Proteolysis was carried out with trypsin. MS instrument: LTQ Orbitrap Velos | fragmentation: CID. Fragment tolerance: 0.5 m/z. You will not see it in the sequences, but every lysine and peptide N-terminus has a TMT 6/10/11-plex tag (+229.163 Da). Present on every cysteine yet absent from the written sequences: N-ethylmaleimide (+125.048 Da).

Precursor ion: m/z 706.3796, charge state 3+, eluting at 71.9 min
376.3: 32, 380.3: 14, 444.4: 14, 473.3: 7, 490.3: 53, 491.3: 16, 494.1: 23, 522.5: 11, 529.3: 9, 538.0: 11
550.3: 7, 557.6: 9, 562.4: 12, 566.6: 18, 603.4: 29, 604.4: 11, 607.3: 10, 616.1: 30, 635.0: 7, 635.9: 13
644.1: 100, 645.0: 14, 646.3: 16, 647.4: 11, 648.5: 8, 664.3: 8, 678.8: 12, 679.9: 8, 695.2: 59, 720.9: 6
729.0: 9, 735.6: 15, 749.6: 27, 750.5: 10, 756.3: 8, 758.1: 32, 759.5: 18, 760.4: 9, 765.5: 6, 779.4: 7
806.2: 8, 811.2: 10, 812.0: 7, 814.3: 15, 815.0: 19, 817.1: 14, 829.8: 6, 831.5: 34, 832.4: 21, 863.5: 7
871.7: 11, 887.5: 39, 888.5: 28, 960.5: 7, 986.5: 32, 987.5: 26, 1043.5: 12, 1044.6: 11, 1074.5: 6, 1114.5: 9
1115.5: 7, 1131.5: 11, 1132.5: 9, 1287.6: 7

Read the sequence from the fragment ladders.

Precursor m/z 706.3796, charge 3+, neutral mass 2116.117 Da.

y series, C-terminal residue first, counted from water plus a proton (19.018):
y1 376.3: +357.3 = K(+229.16)
y2 490.3: +114.0 = N
y3 603.4: +113.1 = L/I
y4 831.5: +228.1 = C(+125.05)
y5 960.5: +129.0 = E
y6 1074.5: +114.0 = N
y7 1131.5: +57.0 = G
Remainder from the last y ion to MH+: 985.6 = a gap, left open

From a start of one proton (1.007), the b ions read from the N-terminal end:
b ion 646.3: +645.3 = a gap, left open
b ion 759.5: +113.2 = L/I
b ion 887.5: +128.0 = Q
b ion 986.5: +99.0 = V
b ion 1043.5: +57.0 = G

Sequence with mass gaps: [645.3 Da]LQVGNECLNK. L is written for L/I.

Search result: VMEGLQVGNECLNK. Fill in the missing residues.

The gap of 645.3 is (tmt)-VMEG, calculated 645.336.
Total: 2116.106 Da calculated, 2116.117 Da from the precursor.

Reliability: 99%
Ion assignments: 376.3: y1; 490.3: y2; 603.4: y3; 831.5: y4; 960.5: y5; 1074.5: y6; 538.0: y6 2+; 1131.5: y7; 566.6: y7 2+; 616.1: y8 2+; 646.3: b4; 759.5: b5; 887.5: b6; 986.5: b7; 494.1: b7 2+; 1043.5: b8; 522.5: b8 2+; 644.1: b10 2+; 758.1: b11 2+; 814.3: b12 2+; 871.7: b13 2+; 473.3: y2-NH3; 635.0: b10-H2O 2+; 491.3: y2 isotope; 604.4: y3 isotope; 760.4: b5 isotope; 832.4: y4 isotope; 888.5: b6 isotope; 1132.5: y7 isotope